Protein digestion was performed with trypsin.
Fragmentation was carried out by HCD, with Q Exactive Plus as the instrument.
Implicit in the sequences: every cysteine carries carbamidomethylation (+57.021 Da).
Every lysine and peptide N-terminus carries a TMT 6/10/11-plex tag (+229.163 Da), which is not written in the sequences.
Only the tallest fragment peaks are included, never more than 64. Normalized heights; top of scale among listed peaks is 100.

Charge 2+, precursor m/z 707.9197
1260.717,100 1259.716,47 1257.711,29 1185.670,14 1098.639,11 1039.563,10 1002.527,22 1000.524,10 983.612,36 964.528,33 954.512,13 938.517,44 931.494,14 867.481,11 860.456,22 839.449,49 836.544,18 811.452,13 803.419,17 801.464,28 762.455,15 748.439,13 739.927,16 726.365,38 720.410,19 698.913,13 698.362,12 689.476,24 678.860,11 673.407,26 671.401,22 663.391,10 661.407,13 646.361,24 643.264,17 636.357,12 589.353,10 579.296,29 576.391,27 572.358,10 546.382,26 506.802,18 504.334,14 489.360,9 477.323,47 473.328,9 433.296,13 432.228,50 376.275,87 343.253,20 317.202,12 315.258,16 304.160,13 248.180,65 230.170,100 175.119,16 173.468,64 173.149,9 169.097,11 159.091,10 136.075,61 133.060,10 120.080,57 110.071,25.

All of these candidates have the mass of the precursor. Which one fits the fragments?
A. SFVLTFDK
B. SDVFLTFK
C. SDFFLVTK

Option: C; peptide: SDFFLVTK. Ion types: b and y; matched: 4 for A, 6 for B and 14 for C.

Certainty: 0.99
What each peak is: imm(F) (120.080), tag ion (230.170), b1 (317.202), y1 (376.275), b2 (432.228), y2 (477.323), y3 (576.391), b3 (579.296), y4 (689.476), p-H2O^2+ (698.913), b4 (726.365), a5 (811.452), y5 (836.544), b5 (839.449), b6 (938.517), y6 (983.612), b7 (1039.563), y7 (1098.639)